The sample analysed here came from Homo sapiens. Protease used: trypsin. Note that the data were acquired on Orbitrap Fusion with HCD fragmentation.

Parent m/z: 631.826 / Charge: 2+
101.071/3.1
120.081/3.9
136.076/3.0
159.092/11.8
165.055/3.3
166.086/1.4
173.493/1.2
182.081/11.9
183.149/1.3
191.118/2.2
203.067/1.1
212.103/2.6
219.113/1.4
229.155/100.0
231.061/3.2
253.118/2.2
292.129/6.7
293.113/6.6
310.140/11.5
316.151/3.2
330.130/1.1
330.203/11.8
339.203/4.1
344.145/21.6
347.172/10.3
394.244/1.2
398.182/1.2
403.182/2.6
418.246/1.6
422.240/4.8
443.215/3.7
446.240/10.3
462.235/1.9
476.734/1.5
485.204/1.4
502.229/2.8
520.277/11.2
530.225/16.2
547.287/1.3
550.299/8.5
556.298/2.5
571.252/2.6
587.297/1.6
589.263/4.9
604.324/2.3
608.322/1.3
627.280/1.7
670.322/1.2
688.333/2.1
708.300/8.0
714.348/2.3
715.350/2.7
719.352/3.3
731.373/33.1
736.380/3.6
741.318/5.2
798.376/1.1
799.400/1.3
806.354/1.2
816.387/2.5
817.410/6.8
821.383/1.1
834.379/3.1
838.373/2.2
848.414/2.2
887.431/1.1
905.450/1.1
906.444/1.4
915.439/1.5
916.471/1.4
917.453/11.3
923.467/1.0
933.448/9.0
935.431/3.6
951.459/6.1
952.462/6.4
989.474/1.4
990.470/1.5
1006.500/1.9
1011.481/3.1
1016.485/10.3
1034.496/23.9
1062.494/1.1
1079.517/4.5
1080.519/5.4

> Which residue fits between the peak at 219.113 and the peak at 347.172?
The spacing of 128.059 matches glutamine (Q), whose residue mass is 128.059.

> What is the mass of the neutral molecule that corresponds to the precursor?
The expression (m/z − 1.00728) × 2 evaluates to 1261.637 Da.

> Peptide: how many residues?
11 residues long.

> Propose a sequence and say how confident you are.
AFQVWSDVTPL [99%]

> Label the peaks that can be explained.
101.071 is immonium Q, 120.081 is immonium F, 159.092 is immonium W, 191.118 is a2, 203.067 is internal-SD, 219.113 is b2, 229.155 is y2, 316.151 is internal-DVT, 330.203 is y3, 347.172 is b3, 403.182 is internal-SDVT, 418.246 is a4, 446.240 is b4, 719.352 is b6, 799.400 is y7-H2O, 817.410 is y7, 834.379 is b7, 905.450 is a8, 915.439 is b8-H2O, 916.471 is y8, 933.448 is b8, 1006.500 is a9, 1016.485 is b9-H2O, 1034.496 is b9

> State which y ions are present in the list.
y2, y3, y7 and y8.

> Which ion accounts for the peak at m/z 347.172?
m/z 347.172 is assigned as b3, that is, the first 3 residues (AFQ), charge 1+.